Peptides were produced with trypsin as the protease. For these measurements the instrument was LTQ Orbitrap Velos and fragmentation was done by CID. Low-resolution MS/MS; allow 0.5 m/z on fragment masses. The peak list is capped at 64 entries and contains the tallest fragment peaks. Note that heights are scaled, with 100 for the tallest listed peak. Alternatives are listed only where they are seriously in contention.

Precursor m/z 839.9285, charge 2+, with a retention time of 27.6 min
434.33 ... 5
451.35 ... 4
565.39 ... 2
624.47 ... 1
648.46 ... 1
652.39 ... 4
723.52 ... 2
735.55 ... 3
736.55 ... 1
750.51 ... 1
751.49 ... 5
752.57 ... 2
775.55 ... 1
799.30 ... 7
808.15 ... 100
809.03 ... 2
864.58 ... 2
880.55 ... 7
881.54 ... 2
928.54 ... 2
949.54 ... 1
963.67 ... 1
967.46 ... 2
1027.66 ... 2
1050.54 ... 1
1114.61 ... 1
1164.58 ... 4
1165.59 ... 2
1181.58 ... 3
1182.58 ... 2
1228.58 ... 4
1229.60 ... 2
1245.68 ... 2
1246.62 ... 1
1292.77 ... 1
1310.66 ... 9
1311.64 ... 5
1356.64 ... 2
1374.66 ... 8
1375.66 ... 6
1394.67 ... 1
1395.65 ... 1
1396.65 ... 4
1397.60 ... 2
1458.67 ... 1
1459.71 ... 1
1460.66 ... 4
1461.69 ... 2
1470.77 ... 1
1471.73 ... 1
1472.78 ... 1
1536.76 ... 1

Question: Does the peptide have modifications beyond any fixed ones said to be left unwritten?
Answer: Yes, record an iTRAQ 8-plex tag on the N-terminus, dioxidation on W2, oxidation on M6 and an iTRAQ 8-plex tag on K9.

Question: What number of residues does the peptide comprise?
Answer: 9 residues.

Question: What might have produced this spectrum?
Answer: (+304.21)-EW(+31.99)VESM(+15.99)GGK(+304.21) 0.90

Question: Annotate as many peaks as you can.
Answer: y1 (451.35), y3 (565.39), y6 (928.54), b2 (652.39), b3 (751.49), b4 (880.55), b6 (1114.61), b8 (1228.58), b3 isotope (752.57), b4 isotope (881.54), b8 isotope (1229.60)

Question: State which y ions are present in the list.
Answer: y1, y3 and y6.

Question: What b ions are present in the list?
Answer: b2, b3, b4, b6 and b8.